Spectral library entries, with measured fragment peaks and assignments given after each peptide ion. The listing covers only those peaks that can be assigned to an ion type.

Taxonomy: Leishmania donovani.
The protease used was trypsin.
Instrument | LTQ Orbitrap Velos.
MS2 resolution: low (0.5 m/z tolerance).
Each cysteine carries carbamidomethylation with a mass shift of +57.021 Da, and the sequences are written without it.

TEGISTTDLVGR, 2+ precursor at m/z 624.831
[203.08]=10 [a2] [231.03]=22 [b2] [232.09]=17 [y2] [288.03]=36 [b3] [373.21]=40 [a4] [383.16]=8 [b4-18] [401.15]=12 [b4] [444.31]=9 [y4]
[488.23]=19 [b5] [541.31]=28 [y5-18] [559.23]=43 [y5] [574.41]=9 [y11^2+] [660.41]=24 [y6] [761.56]=17 [y7] [848.43]=100 [y8] [1018.53]=39 [y10]
Certainty: 0.99

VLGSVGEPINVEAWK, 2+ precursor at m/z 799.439
[339.25]=4 [b4-18] [357.21]=5 [b4] [428.36]=5 [a5] [438.22]=13 [b5-18] [456.33]=7 [b5] [533.38]=6 [y4] [624.41]=15 [b7-18] [642.38]=7 [b7]
[746.41]=11 [y6] [834.53]=4 [b9-18] [956.52]=100 [y8] [1085.55]=16 [y9] [1142.55]=75 [y10] [1194.75]=5 [b12] [1241.63]=10 [y11] [1247.71]=3 [b13-18]
[1265.64]=5 [b13] [1385.65]=5 [y13] [1386.85]=3 [y13 isotope]
Certainty: 0.99